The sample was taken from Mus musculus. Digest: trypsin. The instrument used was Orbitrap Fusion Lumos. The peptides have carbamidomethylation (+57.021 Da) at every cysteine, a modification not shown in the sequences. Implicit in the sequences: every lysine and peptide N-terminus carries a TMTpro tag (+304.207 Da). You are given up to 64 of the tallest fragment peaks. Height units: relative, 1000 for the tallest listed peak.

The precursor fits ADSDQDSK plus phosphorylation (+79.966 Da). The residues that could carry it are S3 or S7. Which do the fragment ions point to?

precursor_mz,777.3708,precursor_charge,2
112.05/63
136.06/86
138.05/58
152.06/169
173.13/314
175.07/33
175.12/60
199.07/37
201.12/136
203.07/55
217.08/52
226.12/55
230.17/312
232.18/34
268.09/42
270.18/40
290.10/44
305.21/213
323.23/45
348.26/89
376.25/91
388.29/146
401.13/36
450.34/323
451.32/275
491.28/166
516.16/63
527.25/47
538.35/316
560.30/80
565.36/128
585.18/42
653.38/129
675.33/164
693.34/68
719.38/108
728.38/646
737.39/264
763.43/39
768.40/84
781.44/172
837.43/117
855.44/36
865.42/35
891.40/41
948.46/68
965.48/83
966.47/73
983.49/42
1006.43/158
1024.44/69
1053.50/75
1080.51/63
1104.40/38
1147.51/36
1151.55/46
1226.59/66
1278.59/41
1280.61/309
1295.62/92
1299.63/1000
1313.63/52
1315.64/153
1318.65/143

Fits S3, not S7: y2 at 538.35, y3 at 653.38 and y4 at 781.44. The modification sits at S3, so the peptide is ADS(+79.97)DQDSK.

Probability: 0.99
Peak labels:
305.21 intact tag
348.26 a1
376.25 b1
451.32 y1
491.28 b2
538.35 y2
560.30 b3-H3PO4
653.38 y3
675.33 b4-H3PO4
728.38 prec-H3PO4++
763.43 y4-H2O
781.44 y4
965.48 y6-H3PO4
1080.51 y7-H3PO4